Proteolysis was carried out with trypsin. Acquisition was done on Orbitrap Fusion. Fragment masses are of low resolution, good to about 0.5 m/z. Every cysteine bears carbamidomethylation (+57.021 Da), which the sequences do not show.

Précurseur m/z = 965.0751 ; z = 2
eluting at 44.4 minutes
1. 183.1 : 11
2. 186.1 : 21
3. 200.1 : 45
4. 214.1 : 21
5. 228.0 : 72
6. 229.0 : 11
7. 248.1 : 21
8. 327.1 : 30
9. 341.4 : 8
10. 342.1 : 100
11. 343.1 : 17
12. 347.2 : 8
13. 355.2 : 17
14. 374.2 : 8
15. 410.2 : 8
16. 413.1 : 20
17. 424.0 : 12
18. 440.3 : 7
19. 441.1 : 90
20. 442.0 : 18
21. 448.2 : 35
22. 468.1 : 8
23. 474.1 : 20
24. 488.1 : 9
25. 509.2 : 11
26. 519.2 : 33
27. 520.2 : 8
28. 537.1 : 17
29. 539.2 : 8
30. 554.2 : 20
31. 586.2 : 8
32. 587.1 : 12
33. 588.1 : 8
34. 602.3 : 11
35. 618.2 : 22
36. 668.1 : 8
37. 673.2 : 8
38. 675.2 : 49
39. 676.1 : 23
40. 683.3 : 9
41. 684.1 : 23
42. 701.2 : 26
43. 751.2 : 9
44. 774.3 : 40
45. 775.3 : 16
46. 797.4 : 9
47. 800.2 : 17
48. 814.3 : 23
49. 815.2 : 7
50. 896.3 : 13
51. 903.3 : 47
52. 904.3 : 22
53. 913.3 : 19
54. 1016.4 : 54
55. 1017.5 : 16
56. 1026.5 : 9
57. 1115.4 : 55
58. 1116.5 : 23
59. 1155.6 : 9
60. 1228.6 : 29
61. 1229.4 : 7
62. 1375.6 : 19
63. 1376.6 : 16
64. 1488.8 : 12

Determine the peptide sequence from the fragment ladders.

Precursor m/z 965.0751 at 2+ works out to 1928.136 Da neutral mass.

Start at 19.018 (water plus a proton) and follow the y series from the C-terminus:
y2 248.1: +229.1 = tentatively D + N, or K/Q + T, order unknown
y3 347.2: +99.1 = V
y4 448.2: +101.0 = T
y5 519.2: +71.0 = A
y6 618.2: +99.0 = V
y7 675.2: +57.0 = G
y8 774.3: +99.1 = V
y9 903.3: +129.0 = E
y10 1016.4: +113.1 = L/I
y11 1115.4: +99.0 = V
y12 1228.6: +113.2 = L/I
y13 1375.6: +147.0 = F
y14 1488.8: +113.2 = L/I
Step from the final y ion to the whole peptide (MH+): 440.3 = a gap of unknown composition

b series, N-terminal end first, starting from the mass of a proton (1.007):
b2 228.0: +227.0 = tentatively A + R, or K/Q + V, or L/I + N, order unknown
b3 342.1: +114.1 = N
b4 441.1: +99.0 = V
b5 554.2: +113.1 = L/I
b6 701.2: +147.0 = F
b7 814.3: +113.1 = L/I
b8 913.3: +99.0 = V
b9 1026.5: +113.2 = L/I
b10 1155.6: +129.1 = E

Reading, N- to C-terminus: <227.0>NVLFLVLEVGVATV<229.1> (unresolved stretches are given as masses). Each L may be isoleucine.

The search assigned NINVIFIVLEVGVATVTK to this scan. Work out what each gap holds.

NI accounts for the 227.0 gap (calc. 227.127).
TK accounts for the 229.1 gap (calc. 229.143).
Calculated mass 1928.135 Da; observed 1928.136 Da.

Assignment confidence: 0.99
Peak labels: 200.1: a2, 228.0: b2, 248.1: y2, 342.1: b3, 347.2: y3, 413.1: a4, 424.0: b4-NH3, 441.1: b4, 442.0: b4 13C, 448.2: y4, 519.2: y5, 520.2: y5 13C, 537.1: b5-NH3, 554.2: b5, 618.2: y6, 673.2: a6, 675.2: y7, 676.1: y7 13C, 683.3: b6-H2O, 684.1: b6-NH3, 701.2: b6, 774.3: y8, 775.3: y8 13C, 797.4: b7-NH3, 814.3: b7, 815.2: b7 13C, 896.3: b8-NH3, 903.3: y9, 904.3: y9 13C, 913.3: b8, 1016.4: y10, 1017.5: y10 13C, 1026.5: b9, 1115.4: y11, 1116.5: y11 13C, 1155.6: b10, 1228.6: y12, 1229.4: y12 13C, 1375.6: y13, 1376.6: y13 13C, 1488.8: y14